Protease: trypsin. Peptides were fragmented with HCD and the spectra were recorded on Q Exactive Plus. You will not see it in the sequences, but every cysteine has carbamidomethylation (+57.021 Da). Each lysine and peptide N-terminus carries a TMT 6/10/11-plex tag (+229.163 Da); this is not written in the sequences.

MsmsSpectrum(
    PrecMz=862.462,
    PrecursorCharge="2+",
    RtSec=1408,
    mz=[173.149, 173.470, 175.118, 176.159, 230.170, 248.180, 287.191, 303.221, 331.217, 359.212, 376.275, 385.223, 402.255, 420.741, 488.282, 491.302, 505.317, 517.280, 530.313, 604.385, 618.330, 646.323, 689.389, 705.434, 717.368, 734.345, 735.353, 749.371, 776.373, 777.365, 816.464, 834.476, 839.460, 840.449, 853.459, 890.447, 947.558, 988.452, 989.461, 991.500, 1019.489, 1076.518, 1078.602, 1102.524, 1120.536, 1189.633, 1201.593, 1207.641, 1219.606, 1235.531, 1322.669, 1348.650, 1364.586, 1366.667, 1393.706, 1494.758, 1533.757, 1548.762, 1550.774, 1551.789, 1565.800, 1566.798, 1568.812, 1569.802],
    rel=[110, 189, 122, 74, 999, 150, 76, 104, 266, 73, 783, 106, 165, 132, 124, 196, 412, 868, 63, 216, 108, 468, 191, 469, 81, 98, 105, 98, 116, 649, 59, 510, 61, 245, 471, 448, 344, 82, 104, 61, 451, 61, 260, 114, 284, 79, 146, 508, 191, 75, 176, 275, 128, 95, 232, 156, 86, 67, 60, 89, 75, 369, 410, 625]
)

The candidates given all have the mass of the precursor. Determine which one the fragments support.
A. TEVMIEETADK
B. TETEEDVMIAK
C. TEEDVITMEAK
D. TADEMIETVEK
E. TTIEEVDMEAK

Candidate D: TADEMIETVEK.

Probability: 99%
Fragment matches:
m/z 230.170: cleaved tag
m/z 303.221: a1+
m/z 331.217: b1+
m/z 376.275: y1+
m/z 402.255: b2+
m/z 505.317: y2+
m/z 517.280: b3+
m/z 604.385: y3+
m/z 618.330: a4+
m/z 646.323: b4+
m/z 705.434: y4+
m/z 749.371: a5+
m/z 777.365: b5+
m/z 816.464: y5-H2O+
m/z 834.476: y5+
m/z 853.459: prec-H2O++
m/z 890.447: b6+
m/z 947.558: y6+
m/z 991.500: a7+
m/z 1019.489: b7+
m/z 1078.602: y7+
m/z 1102.524: b8-H2O+
m/z 1120.536: b8+
m/z 1189.633: y8-H2O+
m/z 1201.593: b9-H2O+
m/z 1207.641: y8+
m/z 1219.606: b9+
m/z 1322.669: y9+
m/z 1348.650: b10+
m/z 1393.706: y10+